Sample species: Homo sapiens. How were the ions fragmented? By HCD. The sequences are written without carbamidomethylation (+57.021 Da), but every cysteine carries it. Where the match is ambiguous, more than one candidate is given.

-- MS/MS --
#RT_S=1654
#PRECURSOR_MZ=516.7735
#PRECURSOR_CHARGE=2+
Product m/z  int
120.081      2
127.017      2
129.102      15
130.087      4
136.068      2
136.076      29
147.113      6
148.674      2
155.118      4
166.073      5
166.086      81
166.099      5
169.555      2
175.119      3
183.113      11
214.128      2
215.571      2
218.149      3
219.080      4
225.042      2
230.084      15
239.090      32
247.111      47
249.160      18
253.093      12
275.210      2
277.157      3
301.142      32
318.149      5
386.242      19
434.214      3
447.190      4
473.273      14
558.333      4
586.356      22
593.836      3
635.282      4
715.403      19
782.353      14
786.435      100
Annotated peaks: y1 +K 147.113, y2 +A 218.149, y4 +PA 386.242, y5 +S 473.273, y6 +L 586.356, y7 +E 715.403, y8 +A 786.435, b2 +VM[Oxidation] 247.111, b3 +A 318.149, b4 +E 447.190, y1-H2O 129.102, y1-NH3 130.087, b2-CH4SO 183.113, internal M[Oxidation]A 219.080
Ranking:
#1 VM[Oxidation]AELSPAAK (confidence 0.99)
Mods: oxidation on M2 | Molecular formula: C44H77N11O15S | Monoisotopic mass: 1031.5321 Da | Mass error: +0.3 ppm | Protein's organism: Homo sapiens | Observed mass: 1031.532 Da